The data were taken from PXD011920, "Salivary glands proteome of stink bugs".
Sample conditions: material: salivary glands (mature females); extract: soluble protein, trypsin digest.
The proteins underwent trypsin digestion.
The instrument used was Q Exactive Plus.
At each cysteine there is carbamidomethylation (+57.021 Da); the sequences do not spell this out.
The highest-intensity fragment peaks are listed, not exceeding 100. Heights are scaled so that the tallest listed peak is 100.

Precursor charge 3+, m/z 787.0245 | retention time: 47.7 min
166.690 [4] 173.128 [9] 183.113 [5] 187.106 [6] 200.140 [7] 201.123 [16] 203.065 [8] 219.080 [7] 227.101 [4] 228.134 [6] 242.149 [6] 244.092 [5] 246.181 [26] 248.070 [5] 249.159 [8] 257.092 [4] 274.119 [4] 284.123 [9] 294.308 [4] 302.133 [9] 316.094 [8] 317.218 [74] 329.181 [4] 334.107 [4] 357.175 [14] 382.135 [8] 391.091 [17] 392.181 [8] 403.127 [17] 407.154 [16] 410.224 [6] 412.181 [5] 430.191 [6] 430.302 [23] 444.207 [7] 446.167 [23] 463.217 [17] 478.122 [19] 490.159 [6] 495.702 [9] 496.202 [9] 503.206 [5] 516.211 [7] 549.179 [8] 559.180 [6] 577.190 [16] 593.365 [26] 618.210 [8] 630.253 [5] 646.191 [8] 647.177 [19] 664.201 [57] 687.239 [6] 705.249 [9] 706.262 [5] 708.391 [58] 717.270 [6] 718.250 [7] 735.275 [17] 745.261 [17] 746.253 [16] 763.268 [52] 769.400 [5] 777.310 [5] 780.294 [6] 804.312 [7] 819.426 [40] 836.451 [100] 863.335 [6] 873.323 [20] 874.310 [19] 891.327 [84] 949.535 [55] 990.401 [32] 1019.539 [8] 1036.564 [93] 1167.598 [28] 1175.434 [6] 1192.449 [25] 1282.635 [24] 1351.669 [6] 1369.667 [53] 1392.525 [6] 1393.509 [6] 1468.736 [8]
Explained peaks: 246.181 [y2 +VK], 317.218 [y3 +A], 430.302 [y4 +I], 593.365 [y5 +Y], 708.391 [y6 +D], 836.451 [y7 +Q], 949.535 [y8 +L], 1036.564 [y9 +S], 1167.598 [y10 +M], 1282.635 [y11 +D], 1369.667 [y12 +S], 1468.736 [y13 +V], 274.119 [b2 +WS], 549.179 [b4 +CD], 664.201 [b5 +D], 763.268 [b6 +V], 891.327 [b7 +Q], 990.401 [b8 +V], 1192.449 [b10 +SD], 819.426 [y7-17], 1019.539 [y9-17], 646.191 [b5-18], 745.261 [b6-18], 873.323 [b7-18], 874.310 [b7-17], 1175.434 [b10-17], 1392.525 [b12-18], 1393.509 [b12-17], 735.275 [a6], 863.335 [a7], 173.128 [SL-28 internal], 183.113 [SL-18 internal], 187.106 [VS internal], 200.140 [VQ-28 internal], 201.123 [SL internal], 203.065 [SD internal], 219.080 [MS internal], 228.134 [VQ internal], 242.149 [LQ internal], 244.092 [QD internal], 248.070 [SC internal], 284.123 [VSD-18 internal], 302.133 [VSD internal], 316.094 [SDM-18 internal], 329.181 [SLQ internal], 334.107 [SDM internal], 357.175 [LQD internal], 391.091 [CDD internal], 392.181 [DYI internal], 407.154 [QDY internal], 430.191 [QVSD internal], 444.207 [SLQD internal], 463.217 [DYIA internal], 478.122 [SCDD internal], 490.159 [CDDV internal]
Assignment: WSCDDVQVSDMSLQDYIAVK (0.99)
Calculated mass: 2358.0508 Da
Matched intensity: 83%
Observed mass: 2358.052 Da